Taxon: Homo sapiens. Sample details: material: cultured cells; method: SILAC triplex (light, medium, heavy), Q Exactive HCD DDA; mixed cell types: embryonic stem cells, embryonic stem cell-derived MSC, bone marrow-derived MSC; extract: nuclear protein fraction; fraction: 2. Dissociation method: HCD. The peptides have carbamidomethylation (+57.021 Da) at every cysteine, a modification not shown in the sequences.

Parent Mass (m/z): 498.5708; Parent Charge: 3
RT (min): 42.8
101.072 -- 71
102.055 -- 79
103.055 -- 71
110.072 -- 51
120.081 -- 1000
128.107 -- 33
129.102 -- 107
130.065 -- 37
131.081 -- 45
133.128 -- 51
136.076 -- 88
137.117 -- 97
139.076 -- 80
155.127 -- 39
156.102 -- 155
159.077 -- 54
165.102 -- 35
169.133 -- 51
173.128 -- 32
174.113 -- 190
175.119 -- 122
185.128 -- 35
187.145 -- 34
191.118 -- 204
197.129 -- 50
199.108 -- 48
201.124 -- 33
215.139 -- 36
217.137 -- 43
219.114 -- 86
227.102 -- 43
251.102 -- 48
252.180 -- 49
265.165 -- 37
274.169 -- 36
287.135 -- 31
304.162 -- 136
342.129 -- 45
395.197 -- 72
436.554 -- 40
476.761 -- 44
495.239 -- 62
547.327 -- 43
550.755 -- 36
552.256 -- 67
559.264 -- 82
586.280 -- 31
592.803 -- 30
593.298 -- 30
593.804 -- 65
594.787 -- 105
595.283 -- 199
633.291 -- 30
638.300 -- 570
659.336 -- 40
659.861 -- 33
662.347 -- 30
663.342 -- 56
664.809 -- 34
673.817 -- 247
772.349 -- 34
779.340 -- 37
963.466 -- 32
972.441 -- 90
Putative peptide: FASAQAEAREEER, almost certain, 99%
PTMs: none | Formula: C61H96N20O24 | Theoretical neutral mass: 1492.6906 Da | Bond coverage: 8 of 12 | Protein: U3 small nucleolar RNA-associated protein NOL7 (NOL7, Q9UMY1) | Position in protein: 69-81
What each peak is:
120.081: immonium F
638.300: y11++
673.817: y12++
191.118: a2
304.162: y2
175.119: y1
594.787: y10++
972.441: y8-NH3
219.114: b2
559.264: y9++
102.055: immonium E
395.197: y6++
101.072: immonium Q
495.239: y8++
159.077: int(AS)
131.081: int(AS-CO)
550.755: y9-NH3++
772.349: y6-NH3
664.809: y12-H2O++
287.135: y2-NH3